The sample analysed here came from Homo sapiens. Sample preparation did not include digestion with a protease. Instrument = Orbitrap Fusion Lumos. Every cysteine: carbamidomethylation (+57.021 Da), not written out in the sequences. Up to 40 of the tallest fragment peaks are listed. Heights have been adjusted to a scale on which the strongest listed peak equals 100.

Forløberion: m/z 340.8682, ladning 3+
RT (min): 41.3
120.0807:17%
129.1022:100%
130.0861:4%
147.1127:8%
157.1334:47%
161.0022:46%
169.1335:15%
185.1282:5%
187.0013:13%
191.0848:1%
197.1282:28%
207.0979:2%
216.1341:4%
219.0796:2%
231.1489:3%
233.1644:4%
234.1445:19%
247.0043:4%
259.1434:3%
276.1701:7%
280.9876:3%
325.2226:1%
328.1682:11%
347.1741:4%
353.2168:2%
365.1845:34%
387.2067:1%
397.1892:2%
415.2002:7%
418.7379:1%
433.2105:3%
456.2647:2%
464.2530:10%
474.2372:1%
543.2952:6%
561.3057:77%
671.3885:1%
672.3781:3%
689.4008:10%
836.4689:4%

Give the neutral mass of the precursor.
The m/z less the proton mass (1.00728), all multiplied by 3, is 1019.583 Da.

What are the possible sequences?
{"AIFKPVMSK": "confident"}

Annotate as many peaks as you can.
120.08	immonium F
129.10	y1-18
130.09	y1-17
147.11	y1
157.13	a2
169.13	PV-28 internal
185.13	b2
191.08	MS-28 internal
197.13	PV internal
216.13	y2-18
219.08	MS internal
234.14	y2
276.17	FK internal
325.22	KPV internal
328.17	PVM internal
347.17	y3-18
365.18	y3
415.20	PVMS internal
418.74	y7^2
456.26	KPVM internal
464.25	y4
543.30	y5-18
561.31	y5
671.39	y6-18
672.38	y6-17
689.40	y6
836.47	y7

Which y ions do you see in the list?
y1, y2, y3, y4, y5, y6 and y7.

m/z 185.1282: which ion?
The m/z 185.1282 peak is b2, meaning the first 2 residues (AI), charge 1+.